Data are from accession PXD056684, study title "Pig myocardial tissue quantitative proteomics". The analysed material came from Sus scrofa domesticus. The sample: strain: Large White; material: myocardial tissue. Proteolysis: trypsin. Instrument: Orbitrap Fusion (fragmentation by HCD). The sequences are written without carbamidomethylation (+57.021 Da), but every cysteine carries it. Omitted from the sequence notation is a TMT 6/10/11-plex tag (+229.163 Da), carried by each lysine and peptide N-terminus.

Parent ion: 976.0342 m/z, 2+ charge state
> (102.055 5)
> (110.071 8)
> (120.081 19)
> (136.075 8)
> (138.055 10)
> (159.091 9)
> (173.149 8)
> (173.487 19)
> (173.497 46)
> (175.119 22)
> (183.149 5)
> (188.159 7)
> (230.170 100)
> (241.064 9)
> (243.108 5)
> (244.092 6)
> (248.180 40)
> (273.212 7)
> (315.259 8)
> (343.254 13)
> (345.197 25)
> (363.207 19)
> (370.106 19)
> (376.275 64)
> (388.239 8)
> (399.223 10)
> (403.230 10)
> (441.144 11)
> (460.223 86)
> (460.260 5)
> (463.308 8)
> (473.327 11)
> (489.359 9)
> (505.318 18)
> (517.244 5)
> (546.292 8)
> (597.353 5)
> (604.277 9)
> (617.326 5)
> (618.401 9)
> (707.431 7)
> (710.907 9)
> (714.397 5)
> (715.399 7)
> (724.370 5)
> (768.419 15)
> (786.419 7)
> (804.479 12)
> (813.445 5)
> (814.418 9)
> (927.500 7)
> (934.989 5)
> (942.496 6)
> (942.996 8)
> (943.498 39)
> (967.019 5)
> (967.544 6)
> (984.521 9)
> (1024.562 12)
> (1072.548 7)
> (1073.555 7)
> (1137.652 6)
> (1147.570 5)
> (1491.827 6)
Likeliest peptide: DN[Deamidated]GSPILGYWLEK (firm)
Modified residues: deamidation on N2; Precursor error: +1.8 ppm; Matched intensity: 47%; Bond coverage: 11 of 12; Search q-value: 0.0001; Neutral mass: 1950.054 Da; Residues whose order the peaks leave open: P5-I6
Peak assignments:
> (102.055 5) (imm(E))
> (110.071 8) (?)
> (120.081 19) (?)
> (136.075 8) (imm(Y))
> (138.055 10) (?)
> (159.091 9) (imm(W))
> (173.149 8) (?)
> (173.487 19) (?)
> (173.497 46) (?)
> (175.119 22) (?)
> (183.149 5) (?)
> (188.159 7) (?)
> (230.170 100) (cleaved tag)
> (241.064 9) (?)
> (243.108 5) (?)
> (244.092 6) (?)
> (248.180 40) (?)
> (273.212 7) (?)
> (315.259 8) (?)
> (343.254 13) (?)
> (345.197 25) (b1)
> (363.207 19) (?)
> (370.106 19) (?)
> (376.275 64) (y1)
> (388.239 8) (?)
> (399.223 10) (?)
> (403.230 10) (?)
> (441.144 11) (?)
> (460.223 86) (b2)
> (460.260 5) (?)
> (463.308 8) (?)
> (473.327 11) (?)
> (489.359 9) (?)
> (505.318 18) (y2)
> (517.244 5) (b3)
> (546.292 8) (?)
> (597.353 5) (?)
> (604.277 9) (b4)
> (617.326 5) (?)
> (618.401 9) (y3)
> (707.431 7) (?)
> (710.907 9) (?)
> (714.397 5) (?)
> (715.399 7) (?)
> (724.370 5) (?)
> (768.419 15) (?)
> (786.419 7) (a6)
> (804.479 12) (y4)
> (813.445 5) (?)
> (814.418 9) (b6)
> (927.500 7) (b7)
> (934.989 5) (?)
> (942.496 6) (?)
> (942.996 8) (?)
> (943.498 39) (?)
> (967.019 5) (precursor-H2O++)
> (967.544 6) (y5)
> (984.521 9) (b8)
> (1024.562 12) (y6)
> (1072.548 7) (?)
> (1073.555 7) (?)
> (1137.652 6) (y7)
> (1147.570 5) (b9)
> (1491.827 6) (y11)